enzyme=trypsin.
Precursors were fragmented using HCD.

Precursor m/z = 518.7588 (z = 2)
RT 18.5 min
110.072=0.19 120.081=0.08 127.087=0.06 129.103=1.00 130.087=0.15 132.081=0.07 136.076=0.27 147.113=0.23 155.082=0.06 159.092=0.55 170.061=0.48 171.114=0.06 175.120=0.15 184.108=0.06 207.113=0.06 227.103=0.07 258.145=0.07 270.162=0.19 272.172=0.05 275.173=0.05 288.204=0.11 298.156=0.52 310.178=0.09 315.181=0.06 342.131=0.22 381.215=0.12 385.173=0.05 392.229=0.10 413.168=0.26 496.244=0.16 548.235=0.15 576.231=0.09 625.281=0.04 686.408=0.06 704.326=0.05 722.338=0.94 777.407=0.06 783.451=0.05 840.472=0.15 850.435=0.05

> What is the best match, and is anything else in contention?
* WKPEN(+0.98)AYK	high, 99%

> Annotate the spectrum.
147.113 y1; 310.178 y2; 381.215 y3; 496.244 y4; 625.281 y5; 722.338 y6; 850.435 y7; 315.181 b2; 129.103 y1-18; 130.087 y1-17; 704.326 y6-18; 298.156 b2-17; 227.103 internal PE; 342.131 internal PEN(+0.98); 413.168 internal PEN(+0.98)A; 576.231 internal PEN(+0.98)AY; 136.076 immonium Y; 159.092 immonium W

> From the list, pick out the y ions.
y1, y2, y3, y4, y5, y6 and y7.

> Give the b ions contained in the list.
b2.